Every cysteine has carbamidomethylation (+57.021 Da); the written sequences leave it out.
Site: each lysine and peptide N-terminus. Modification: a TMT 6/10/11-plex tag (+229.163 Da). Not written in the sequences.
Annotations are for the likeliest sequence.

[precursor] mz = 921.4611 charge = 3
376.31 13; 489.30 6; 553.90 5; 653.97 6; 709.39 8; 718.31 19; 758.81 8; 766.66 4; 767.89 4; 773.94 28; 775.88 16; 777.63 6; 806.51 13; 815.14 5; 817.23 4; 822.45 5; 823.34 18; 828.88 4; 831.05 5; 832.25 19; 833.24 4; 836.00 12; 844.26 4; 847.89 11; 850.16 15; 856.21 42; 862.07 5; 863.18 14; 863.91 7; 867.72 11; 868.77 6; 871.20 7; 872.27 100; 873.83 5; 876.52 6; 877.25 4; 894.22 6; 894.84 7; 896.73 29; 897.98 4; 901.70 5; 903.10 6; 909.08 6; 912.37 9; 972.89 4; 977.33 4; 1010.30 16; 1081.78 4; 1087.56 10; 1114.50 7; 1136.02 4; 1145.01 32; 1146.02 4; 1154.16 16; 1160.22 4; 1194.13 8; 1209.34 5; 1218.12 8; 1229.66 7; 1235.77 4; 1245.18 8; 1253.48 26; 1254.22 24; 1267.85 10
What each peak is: y1 (376.31), y4^2 (489.30), y5^2 (553.90), y6 (1235.77), y7^2 (653.97), y8^2 (718.31), y9^2 (775.88), b10^2 (828.88), b14^2 (1194.13), b6-H3PO4 (1114.50), b7-H3PO4 (1229.66), b11-H3PO4^2 (844.26), b13-H3PO4^2 (1087.56), b14-H3PO4^2 (1145.01)
Matches: {"DKEVS[Phospho]DDEAEEKEDK": "99%"}
Mods: phosphorylation on S5 | Molecular formula: C102[13C]16H193N22[15N]4O46P | Monoisotopic mass: 2761.3718 Da | Cleavages seen: 7 of 14 | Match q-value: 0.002 | Measured neutral mass: 2761.361 Da | Order taken from the database: D1-D6, K12-D14

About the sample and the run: This sample is of Homo sapiens origin. The protein sample was treated with trypsin for digestion. Instrument and fragmentation method: Orbitrap Fusion Lumos, CID. The fragment scans are low resolution (about ±0.5 m/z).